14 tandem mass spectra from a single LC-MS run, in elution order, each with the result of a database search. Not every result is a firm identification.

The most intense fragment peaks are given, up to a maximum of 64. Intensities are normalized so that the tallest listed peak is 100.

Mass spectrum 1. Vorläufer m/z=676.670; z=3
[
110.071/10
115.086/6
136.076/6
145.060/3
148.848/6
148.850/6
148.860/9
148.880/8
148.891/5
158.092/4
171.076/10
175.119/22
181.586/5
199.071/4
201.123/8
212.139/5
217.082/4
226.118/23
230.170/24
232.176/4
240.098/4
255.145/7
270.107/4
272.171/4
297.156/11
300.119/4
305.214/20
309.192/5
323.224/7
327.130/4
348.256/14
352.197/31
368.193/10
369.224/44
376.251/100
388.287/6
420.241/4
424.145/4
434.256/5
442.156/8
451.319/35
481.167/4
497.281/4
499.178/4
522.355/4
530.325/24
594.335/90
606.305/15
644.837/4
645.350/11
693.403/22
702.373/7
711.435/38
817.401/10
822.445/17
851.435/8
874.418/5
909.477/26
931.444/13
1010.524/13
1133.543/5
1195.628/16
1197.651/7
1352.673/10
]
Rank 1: (+304.21)-APGN(+0.98)GDGGSTSEVPQPPR
Match confidence: very strong, 99%
Alternatives: -
PTMs: a TMTpro tag on the N-terminus and deamidation on N4; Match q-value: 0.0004; Source protein: Mortality factor 4-like protein 2 (Morf4l2, Q9R0Q4); Residues: 82-99; Precursor neutral mass: 2026.988 Da; Order taken from the database: P2-G3
Labelled peaks:
m/z 376.251: b1
m/z 594.335: y5
m/z 369.224: y3
m/z 352.197: y3-17
m/z 909.477: y8
m/z 530.325: b3
m/z 226.118: internal-PQ
m/z 175.119: y1
m/z 693.403: y6
m/z 305.214: cleaved tag
m/z 822.445: y7
m/z 606.305: y12^2+
m/z 348.256: a1
m/z 931.444: b8
m/z 1010.524: y9
m/z 645.350: b4
m/z 817.401: b6
m/z 442.156: internal-PGN(+0.98)GD
m/z 702.373: b5
m/z 255.145: y2-17
m/z 874.418: b7
m/z 497.281: y4
m/z 499.178: internal-PGN(+0.98)GDG
m/z 217.082: internal-SE
m/z 158.092: y1-17
m/z 327.130: internal-PGN(+0.98)G
m/z 270.107: internal-PGN(+0.98)
m/z 199.071: internal-SE-18
m/z 272.171: y2
m/z 145.060: internal-GS

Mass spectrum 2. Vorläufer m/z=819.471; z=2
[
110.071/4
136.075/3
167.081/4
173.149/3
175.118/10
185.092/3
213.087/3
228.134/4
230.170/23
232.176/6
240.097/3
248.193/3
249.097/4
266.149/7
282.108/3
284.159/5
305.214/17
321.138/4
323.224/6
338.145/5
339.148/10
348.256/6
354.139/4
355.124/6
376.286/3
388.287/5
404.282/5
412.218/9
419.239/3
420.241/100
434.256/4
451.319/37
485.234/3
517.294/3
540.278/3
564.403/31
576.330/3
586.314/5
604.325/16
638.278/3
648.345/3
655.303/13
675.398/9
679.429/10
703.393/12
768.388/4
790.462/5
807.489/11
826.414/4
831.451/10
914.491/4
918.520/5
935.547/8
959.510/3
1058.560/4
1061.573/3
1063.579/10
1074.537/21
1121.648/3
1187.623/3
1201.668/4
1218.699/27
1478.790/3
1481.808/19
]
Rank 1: (+304.21)-DPSVQQDIK(+304.21)
Match confidence: very strong, 99%
Alternatives: -
PTMs: a TMTpro tag on the N-terminus and a TMTpro tag on K9; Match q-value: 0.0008; Source protein: Endoplasmic reticulum chaperone BiP (Hspa5, P20029); Residues: 106-114; Precursor neutral mass: 1636.927 Da; Order taken from the database: none
Labelled peaks:
m/z 420.241: b1
m/z 451.319: y1
m/z 564.403: y2
m/z 1218.699: y8
m/z 1074.537: b7
m/z 305.214: cleaved tag
m/z 604.325: b3
m/z 655.303: internal-PSVQQD
m/z 703.393: b4
m/z 807.489: y4
m/z 679.429: y3
m/z 831.451: b5
m/z 675.398: a4
m/z 412.218: internal-PSVQ
m/z 935.547: y5
m/z 266.149: internal-PSV-18
m/z 918.520: y5-17
m/z 790.462: y4-17
m/z 586.314: b3-18
m/z 284.159: internal-PSV
m/z 1201.668: y8-17
m/z 167.081: internal-PS-18
m/z 228.134: internal-VQ
m/z 517.294: b2
m/z 576.330: a3
m/z 1187.623: b8
m/z 185.092: internal-PS
m/z 540.278: internal-PSVQQ
m/z 959.510: b6
m/z 1121.648: y7
m/z 485.234: internal-QQDI

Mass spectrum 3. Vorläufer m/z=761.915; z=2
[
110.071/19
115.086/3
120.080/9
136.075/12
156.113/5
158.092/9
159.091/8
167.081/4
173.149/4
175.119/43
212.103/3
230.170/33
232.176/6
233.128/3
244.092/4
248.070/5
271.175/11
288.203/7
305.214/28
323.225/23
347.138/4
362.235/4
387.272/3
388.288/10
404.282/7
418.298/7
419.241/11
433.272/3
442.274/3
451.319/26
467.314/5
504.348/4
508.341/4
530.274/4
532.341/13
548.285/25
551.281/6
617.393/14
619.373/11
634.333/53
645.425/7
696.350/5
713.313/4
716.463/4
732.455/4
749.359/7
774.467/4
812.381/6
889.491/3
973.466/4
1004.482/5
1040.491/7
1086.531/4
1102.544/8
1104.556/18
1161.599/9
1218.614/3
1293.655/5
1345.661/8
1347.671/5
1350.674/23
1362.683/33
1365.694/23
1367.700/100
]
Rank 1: (+304.21)-GGIIEDSC(+57.02)VLR
Match confidence: very strong, 99%
Alternatives: -
PTMs: a TMTpro tag on the N-terminus and carbamidomethylation on C8; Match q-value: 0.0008; Source protein: T-complex protein 1 subunit gamma (Cct3, P80318); Residues: 206-216; Precursor neutral mass: 1521.815 Da; Order taken from the database: G2-I3, S7-C8
Labelled peaks:
m/z 634.333: y5
m/z 175.119: y1
m/z 305.214: cleaved tag
m/z 532.341: b3
m/z 271.175: y2-17
m/z 158.092: y1-17
m/z 1161.599: y10
m/z 645.425: b4
m/z 749.359: y6
m/z 288.203: y2
m/z 362.235: b1
m/z 504.348: a3
m/z 347.138: internal-SC(+57.02)V
m/z 774.467: b5
m/z 530.274: y4-17
m/z 973.466: y8-18
m/z 889.491: b6
m/z 387.272: y3

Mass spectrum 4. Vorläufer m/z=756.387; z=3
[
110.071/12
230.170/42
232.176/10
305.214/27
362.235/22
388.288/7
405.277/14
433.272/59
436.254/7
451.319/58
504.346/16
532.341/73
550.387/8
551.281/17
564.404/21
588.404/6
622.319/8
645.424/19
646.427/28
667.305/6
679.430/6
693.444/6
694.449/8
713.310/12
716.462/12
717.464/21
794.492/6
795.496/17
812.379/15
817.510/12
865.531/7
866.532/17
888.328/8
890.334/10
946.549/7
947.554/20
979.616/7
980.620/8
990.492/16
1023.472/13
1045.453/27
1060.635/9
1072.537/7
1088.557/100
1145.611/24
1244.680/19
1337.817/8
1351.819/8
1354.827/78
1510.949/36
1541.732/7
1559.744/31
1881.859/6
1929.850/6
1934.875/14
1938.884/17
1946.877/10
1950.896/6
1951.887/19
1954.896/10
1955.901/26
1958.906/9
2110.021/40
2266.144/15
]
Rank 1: (+304.21)-MDATANDVPSPYEVK(+304.21), carrying a sodium ion in place of a proton (+21.982 Da) at an undetermined site
Match confidence: weak, 40%
Alternatives: anything else, weak, 60%
Precursor neutral mass: 2266.139 Da
Labelled peaks:
m/z 451.319: y1
m/z 305.214: cleaved tag
m/z 1145.611: y7
m/z 1244.680: y8
m/z 551.281: b2
m/z 1023.472: b7
m/z 550.387: y2
m/z 622.319: b3
m/z 436.254: b1

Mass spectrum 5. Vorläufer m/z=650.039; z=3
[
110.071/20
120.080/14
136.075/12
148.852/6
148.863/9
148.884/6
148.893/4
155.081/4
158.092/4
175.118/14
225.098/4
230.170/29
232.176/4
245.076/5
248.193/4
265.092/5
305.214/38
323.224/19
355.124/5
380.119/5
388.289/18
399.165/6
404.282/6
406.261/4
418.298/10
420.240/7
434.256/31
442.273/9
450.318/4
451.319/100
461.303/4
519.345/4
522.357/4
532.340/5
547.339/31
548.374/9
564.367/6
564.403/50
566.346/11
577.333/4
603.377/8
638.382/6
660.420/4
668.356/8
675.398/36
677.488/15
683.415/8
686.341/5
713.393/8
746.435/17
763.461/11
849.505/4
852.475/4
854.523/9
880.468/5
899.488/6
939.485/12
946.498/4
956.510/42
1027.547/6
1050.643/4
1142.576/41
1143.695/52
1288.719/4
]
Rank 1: (+304.21)-ELQAH(+15.99)GADELLK(+304.21)
Match confidence: strong, 90%
Alternatives: -
PTMs: a TMTpro tag on the N-terminus, oxidation on H5 and a TMTpro tag on K12; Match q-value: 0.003; Source protein: Actin-related protein 2/3 complex subunit 2 (Arpc2, Q9CVB6); Residues: 66-77; Precursor neutral mass: 1947.095 Da; Order taken from the database: none
Labelled peaks:
m/z 451.319: y1
m/z 564.403: y2
m/z 956.510: b6
m/z 1142.576: b8
m/z 305.214: cleaved tag
m/z 675.398: b3
m/z 434.256: b1
m/z 547.339: b2
m/z 110.071: imm. H
m/z 746.435: b4
m/z 677.488: y3
m/z 939.485: b6-17
m/z 1027.547: b7
m/z 899.488: b5
m/z 245.076: internal-DE
m/z 406.261: a1
m/z 519.345: a2
m/z 225.098: internal-AH(+15.99)

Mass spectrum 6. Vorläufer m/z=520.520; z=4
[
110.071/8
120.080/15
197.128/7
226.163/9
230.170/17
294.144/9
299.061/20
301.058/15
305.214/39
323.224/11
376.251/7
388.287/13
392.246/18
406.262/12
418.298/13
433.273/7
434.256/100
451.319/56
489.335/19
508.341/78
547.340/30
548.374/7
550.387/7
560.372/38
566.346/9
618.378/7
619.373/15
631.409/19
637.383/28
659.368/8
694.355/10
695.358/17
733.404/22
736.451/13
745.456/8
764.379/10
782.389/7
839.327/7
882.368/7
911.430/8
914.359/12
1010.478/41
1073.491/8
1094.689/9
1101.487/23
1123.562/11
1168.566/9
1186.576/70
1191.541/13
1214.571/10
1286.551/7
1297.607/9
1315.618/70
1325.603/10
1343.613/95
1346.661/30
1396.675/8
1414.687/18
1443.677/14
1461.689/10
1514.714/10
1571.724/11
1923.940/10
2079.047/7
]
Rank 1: none found
Precursor neutral mass: 2078.051 Da

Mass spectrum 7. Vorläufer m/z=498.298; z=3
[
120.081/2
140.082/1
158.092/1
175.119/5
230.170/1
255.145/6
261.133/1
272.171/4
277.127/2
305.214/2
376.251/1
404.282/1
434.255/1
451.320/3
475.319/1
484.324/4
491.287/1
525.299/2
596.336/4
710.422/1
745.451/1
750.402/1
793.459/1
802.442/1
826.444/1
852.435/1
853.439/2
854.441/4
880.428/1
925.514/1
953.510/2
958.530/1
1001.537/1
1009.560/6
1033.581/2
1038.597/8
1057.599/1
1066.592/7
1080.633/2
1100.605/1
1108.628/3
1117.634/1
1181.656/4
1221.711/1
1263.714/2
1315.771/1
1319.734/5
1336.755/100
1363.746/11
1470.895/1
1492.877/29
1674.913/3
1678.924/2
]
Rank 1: (+304.21)-AVAQALEVIPR with a sodium ion in place of a proton (+21.982 Da); the site is not settled
Match confidence: strong, 90%
Alternatives: -
Source protein: T-complex protein 1 subunit gamma (Cct3, P80318); Residues: 439-449; Precursor neutral mass: 1491.872 Da
Labelled peaks:
m/z 1492.877: precursor
m/z 255.145: y2-17
m/z 1009.560: b7
m/z 175.119: y1
m/z 272.171: y2
m/z 484.324: y4
m/z 1108.628: b8
m/z 1080.633: a8
m/z 305.214: cleaved tag
m/z 1001.537: y9-17
m/z 475.319: b2
m/z 1221.711: b9
m/z 376.251: b1
m/z 1100.605: y10-17
m/z 745.451: b5
m/z 1117.634: y10
m/z 802.442: y7-17
m/z 158.092: y1-17

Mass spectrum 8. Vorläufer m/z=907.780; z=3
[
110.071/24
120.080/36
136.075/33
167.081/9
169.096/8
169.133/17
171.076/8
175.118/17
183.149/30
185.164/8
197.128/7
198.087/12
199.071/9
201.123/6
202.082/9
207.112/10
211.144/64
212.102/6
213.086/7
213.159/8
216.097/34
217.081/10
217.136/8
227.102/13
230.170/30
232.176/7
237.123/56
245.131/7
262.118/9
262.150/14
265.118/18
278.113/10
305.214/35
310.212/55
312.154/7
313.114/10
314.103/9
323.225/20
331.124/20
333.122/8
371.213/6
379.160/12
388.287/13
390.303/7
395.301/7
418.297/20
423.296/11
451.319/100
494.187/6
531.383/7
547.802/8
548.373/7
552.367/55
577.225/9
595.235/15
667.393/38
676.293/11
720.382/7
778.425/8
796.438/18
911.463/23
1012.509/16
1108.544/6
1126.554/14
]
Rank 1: TYNTDVPLVLMNSFNTDEDTK(+304.21)
Match confidence: very strong, 99%
Alternatives: -
PTMs: a TMTpro tag on K21; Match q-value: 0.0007; Source protein: UTP--glucose-1-phosphate uridylyltransferase (Ugp2, Q91ZJ5); Residues: 152-172; Precursor neutral mass: 2720.318 Da; Order taken from the database: T1-Y2, T4-D5, V6-F14
Labelled peaks:
m/z 451.319: y1
m/z 211.144: internal-PL
m/z 237.123: a2
m/z 310.212: internal-VPL
m/z 552.367: y2
m/z 667.393: y3
m/z 120.080: imm. F
m/z 305.214: cleaved tag
m/z 216.097: internal-NT
m/z 136.075: imm. Y
m/z 183.149: internal-PL-28
m/z 911.463: y5
m/z 331.124: internal-NTD
m/z 265.118: b2
m/z 796.438: y4
m/z 169.133: internal-VP-28
m/z 1012.509: y6
m/z 595.235: b5
m/z 1126.554: y7
m/z 198.087: internal-NT-18
m/z 379.160: b3
m/z 423.296: internal-PLVL
m/z 676.293: b6-18
m/z 278.113: internal-YN
m/z 313.114: internal-NTD-18
m/z 217.081: internal-TD
m/z 262.118: internal-FN
m/z 202.082: internal-NS
m/z 199.071: internal-TD-18
m/z 577.225: b5-18
m/z 333.122: internal-MNS
m/z 778.425: y4-18
m/z 185.164: internal-LV-28
m/z 213.159: internal-LV
m/z 217.136: internal-LM-28
m/z 312.154: internal-DVP
m/z 245.131: internal-LM
m/z 197.128: internal-VP
m/z 494.187: internal-YNTD
m/z 1108.544: y7-18

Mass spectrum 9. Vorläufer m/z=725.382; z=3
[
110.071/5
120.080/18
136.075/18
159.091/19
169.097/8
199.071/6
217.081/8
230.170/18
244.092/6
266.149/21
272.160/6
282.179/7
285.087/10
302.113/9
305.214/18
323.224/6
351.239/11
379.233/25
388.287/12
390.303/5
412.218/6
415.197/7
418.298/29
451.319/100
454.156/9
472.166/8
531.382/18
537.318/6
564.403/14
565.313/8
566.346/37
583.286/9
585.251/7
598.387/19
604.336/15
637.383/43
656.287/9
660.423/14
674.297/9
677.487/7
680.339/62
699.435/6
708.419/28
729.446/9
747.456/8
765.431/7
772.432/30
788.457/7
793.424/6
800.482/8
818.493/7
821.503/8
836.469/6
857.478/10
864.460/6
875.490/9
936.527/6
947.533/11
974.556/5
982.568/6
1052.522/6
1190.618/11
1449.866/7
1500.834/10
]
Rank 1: ESDTGLAPPALWDLAADK(+304.21)
Match confidence: very strong, 99%
Alternatives: -
PTMs: a TMTpro tag on K18; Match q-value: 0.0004; Source protein: 26S proteasome regulatory subunit 7 (Psmc2, P46471); Residues: 67-84; Precursor neutral mass: 2173.124 Da; Order taken from the database: E1-S2, D3-A7, P8-L11
Labelled peaks:
m/z 451.319: y1
m/z 680.339: internal-PPALWD
m/z 637.383: y3
m/z 566.346: y2
m/z 708.419: y4
m/z 379.233: internal-LAPP
m/z 266.149: internal-APP
m/z 159.091: imm. W
m/z 305.214: cleaved tag
m/z 1500.834: y11
m/z 656.287: b7-18
m/z 674.297: b7
m/z 583.286: internal-PALWD
m/z 217.081: b2
m/z 821.503: y5
m/z 565.313: internal-PPALW
m/z 472.166: b5-18
m/z 415.197: internal-LWD
m/z 282.179: internal-LAP
m/z 585.251: b6-18
m/z 1052.522: b11
m/z 936.527: y6
m/z 199.071: b2-18
m/z 272.160: internal-TGL

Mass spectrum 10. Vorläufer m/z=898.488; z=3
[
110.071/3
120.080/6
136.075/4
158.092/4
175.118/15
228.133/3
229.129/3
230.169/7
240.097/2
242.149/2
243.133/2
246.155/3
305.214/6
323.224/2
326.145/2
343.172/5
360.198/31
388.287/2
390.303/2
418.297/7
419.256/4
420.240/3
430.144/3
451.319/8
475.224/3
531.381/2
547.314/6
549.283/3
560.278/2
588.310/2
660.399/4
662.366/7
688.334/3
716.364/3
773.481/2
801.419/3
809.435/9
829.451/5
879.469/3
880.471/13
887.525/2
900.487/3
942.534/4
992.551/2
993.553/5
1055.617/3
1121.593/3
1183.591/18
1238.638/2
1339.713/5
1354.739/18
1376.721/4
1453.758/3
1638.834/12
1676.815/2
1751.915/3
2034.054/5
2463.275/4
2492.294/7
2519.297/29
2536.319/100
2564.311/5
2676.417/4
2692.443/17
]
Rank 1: (+304.21)-NQILNLTTDNANILLQIDNAR with a sodium ion in place of a proton (+21.982 Da) (unlocalised)
Match confidence: strong, 90%
Alternatives: -
Source protein: Keratin, type I cytoskeletal 10 (KRT10, P13645); Residues: 208-228; Precursor neutral mass: 2692.442 Da
Labelled peaks:
m/z 360.198: y3
m/z 1354.739: y12
m/z 175.118: y1
m/z 1638.834: b12
m/z 547.314: b2
m/z 305.214: cleaved tag
m/z 2034.054: y18
m/z 1339.713: b9
m/z 829.451: y7
m/z 343.172: y3-17
m/z 158.092: y1-17
m/z 419.256: b1
m/z 942.534: y8
m/z 660.399: b3
m/z 716.364: y6
m/z 1453.758: b10
m/z 1751.915: b13
m/z 229.129: y2-17
m/z 246.155: y2
m/z 1055.617: y9
m/z 475.224: y4
m/z 1676.815: y15-17
m/z 773.481: b4
m/z 887.525: b5
m/z 588.310: y5

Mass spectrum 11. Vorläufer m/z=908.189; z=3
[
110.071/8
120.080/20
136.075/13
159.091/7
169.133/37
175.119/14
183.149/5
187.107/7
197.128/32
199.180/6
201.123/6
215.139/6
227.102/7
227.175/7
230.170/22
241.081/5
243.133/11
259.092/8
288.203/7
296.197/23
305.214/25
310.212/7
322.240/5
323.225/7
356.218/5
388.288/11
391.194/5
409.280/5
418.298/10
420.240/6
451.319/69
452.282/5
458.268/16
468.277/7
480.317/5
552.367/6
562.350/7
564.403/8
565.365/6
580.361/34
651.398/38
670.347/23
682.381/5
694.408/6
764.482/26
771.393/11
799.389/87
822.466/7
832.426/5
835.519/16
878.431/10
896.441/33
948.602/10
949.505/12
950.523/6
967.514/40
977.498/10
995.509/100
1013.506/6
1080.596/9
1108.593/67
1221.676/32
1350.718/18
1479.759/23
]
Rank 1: (+304.21)-H(+15.99)PDEPVLLEEPVVLALAEK(+304.21)
Match confidence: moderate, 70%
Alternatives: anything else, very weak, 30%
Precursor neutral mass: 2721.545 Da
Labelled peaks:
m/z 995.509: b6
m/z 799.389: b4
m/z 451.319: y1
m/z 1108.593: b7
m/z 967.514: a6
m/z 651.398: y3
m/z 169.133: internal-PV-28
m/z 580.361: y2
m/z 896.441: b5
m/z 197.128: internal-PV
m/z 1221.676: b8
m/z 764.482: y4
m/z 305.214: cleaved tag
m/z 1479.759: b10
m/z 670.347: b3
m/z 296.197: internal-PVV
m/z 1350.718: b9
m/z 458.268: b1
m/z 835.519: y5
m/z 771.393: a4
m/z 243.133: internal-LE
m/z 948.602: y6
m/z 878.431: b5-18
m/z 977.498: b6-18
m/z 1080.596: a7
m/z 110.071: imm. H
m/z 259.092: internal-EE
m/z 227.175: internal-LL
m/z 310.212: internal-PVL
m/z 227.102: internal-EP
m/z 562.350: y2-18
m/z 199.180: internal-LL-28
m/z 565.365: y8-17^2+
m/z 215.139: internal-LE-28
m/z 409.280: internal-PVVL
m/z 241.081: internal-EE-18
m/z 480.317: internal-PVVLA
m/z 391.194: b4-18^2+
m/z 356.218: internal-LLE

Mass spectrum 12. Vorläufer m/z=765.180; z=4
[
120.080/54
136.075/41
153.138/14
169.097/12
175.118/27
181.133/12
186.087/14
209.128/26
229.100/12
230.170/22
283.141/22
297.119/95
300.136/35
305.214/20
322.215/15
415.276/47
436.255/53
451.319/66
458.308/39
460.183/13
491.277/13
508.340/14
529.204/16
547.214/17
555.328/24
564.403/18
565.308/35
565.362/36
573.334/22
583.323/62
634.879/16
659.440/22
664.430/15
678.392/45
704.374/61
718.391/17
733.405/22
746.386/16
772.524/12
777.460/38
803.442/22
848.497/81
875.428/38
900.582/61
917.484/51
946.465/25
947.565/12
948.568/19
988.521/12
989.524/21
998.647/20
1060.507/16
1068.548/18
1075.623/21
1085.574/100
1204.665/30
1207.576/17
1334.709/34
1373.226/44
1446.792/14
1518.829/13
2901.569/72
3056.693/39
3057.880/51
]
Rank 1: (+304.21)-ADLEMQIESLK(+304.21)EELAYLK(+304.21) and a sodium ion in place of a proton (+21.982 Da), position not fixed by the fragments
Match confidence: very weak, 35%
Alternatives: anything else, moderate, 65%
Precursor neutral mass: 3056.691 Da
Labelled peaks:
m/z 451.319: y1
m/z 136.075: imm. Y
m/z 733.405: b4
m/z 305.214: cleaved tag
m/z 564.403: y2
m/z 491.277: b2

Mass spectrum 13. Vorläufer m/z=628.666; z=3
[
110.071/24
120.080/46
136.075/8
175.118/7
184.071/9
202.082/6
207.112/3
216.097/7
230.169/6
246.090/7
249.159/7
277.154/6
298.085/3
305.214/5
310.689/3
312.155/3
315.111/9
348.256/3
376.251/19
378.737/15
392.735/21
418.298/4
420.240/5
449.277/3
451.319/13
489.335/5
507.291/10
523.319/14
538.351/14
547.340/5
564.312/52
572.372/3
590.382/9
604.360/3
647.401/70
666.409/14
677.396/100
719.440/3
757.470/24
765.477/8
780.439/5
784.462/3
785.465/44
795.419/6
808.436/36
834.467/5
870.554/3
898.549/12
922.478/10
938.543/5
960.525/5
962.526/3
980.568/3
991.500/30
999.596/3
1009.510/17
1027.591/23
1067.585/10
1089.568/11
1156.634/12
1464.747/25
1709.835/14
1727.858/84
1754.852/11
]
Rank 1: no peptide assigned
Precursor neutral mass: 1882.976 Da

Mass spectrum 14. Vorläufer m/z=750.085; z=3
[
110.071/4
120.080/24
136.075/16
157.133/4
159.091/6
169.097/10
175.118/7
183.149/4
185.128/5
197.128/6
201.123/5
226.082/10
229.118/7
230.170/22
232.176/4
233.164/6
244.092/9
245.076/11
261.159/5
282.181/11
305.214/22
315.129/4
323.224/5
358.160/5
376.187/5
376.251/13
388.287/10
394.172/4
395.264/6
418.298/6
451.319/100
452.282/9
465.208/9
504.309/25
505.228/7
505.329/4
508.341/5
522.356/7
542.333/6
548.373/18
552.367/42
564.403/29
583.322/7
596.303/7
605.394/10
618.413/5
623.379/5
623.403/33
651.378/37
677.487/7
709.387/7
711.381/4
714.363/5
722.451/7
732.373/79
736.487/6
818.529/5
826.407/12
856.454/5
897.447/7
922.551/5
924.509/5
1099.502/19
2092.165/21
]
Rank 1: ENAPAIIFIDEIDAIATK(+304.21)
Match confidence: very strong, 99%
Alternatives: -
PTMs: a TMTpro tag on K18; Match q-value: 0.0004; Source protein: 26S proteasome regulatory subunit 6B (Psmc4, P54775); Residues: 256-273; Precursor neutral mass: 2247.233 Da; Order taken from the database: E1-N2, P4-I6, I9-I12, D13-A14
Labelled peaks:
m/z 451.319: y1
m/z 552.367: y2
m/z 623.403: y3
m/z 120.080: imm. F
m/z 305.214: cleaved tag
m/z 282.181: internal-PAI
m/z 226.082: b2-18
m/z 605.394: y3-18
m/z 465.208: b5-18
m/z 244.092: b2
m/z 596.303: b6
m/z 505.228: internal-FIDE
m/z 709.387: b7
m/z 736.487: y4
m/z 395.264: y5-18^2+
m/z 542.333: internal-PAIIF
m/z 358.160: internal-IDE
m/z 922.551: y6
m/z 376.187: internal-FID
m/z 856.454: b8
m/z 315.129: b3
m/z 394.172: b4-18

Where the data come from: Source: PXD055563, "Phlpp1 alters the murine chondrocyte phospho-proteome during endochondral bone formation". The sample analysed here came from Mus musculus. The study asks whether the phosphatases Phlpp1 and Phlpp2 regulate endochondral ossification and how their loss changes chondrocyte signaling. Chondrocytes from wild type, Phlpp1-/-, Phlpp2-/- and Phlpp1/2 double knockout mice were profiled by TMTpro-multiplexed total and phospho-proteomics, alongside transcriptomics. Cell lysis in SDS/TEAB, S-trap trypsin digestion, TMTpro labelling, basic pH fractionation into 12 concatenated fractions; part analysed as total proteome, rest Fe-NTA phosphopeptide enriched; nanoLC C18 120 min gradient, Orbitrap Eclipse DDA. Conditions of this sample: material: chondrocytes; extract: total protein (unenriched); fraction: 09. Digestion was done with trypsin.